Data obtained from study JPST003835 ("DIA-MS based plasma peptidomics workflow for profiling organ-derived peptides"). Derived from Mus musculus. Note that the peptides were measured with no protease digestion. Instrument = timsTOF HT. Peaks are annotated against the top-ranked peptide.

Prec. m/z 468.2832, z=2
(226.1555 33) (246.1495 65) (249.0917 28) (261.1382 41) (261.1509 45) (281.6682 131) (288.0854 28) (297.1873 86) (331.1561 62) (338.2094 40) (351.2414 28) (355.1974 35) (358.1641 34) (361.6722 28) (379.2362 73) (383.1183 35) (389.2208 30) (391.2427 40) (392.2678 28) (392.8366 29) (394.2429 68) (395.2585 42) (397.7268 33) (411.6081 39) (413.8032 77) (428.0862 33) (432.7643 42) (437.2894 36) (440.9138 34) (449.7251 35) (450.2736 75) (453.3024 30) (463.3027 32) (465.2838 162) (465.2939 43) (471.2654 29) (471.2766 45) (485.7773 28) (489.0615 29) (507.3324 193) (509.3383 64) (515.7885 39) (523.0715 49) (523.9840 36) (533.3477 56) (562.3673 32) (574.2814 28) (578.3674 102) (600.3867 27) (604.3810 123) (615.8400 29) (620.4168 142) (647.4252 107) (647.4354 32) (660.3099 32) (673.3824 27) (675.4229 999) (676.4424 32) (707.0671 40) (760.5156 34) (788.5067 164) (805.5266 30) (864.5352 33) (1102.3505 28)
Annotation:
- 226.1555: internal PK
- 281.6682: b6++
- 297.1873: b3+
- 338.2094: b7++
- 379.2362: internal PAPI
- 394.2429: b4+
- 432.7643: y8++
- 437.2894: a5+
- 465.2838: b5+
- 471.2766: y4+
- 604.3810: internal PKPAPI
- 647.4252: a7+
- 675.4229: b7+
- 788.5067: b8+
- 864.5352: y8+
Proposed peptide: APKPAPILE
P(correct): 85%
Other contenders: APKPAPLLE, 10%
Modified residues: none
Molecular formula: C44H74N10O12
Theoretical neutral mass: 934.5488 Da
Precursor mass error: +3.3 ppm
Share of listed intensity explained: 50%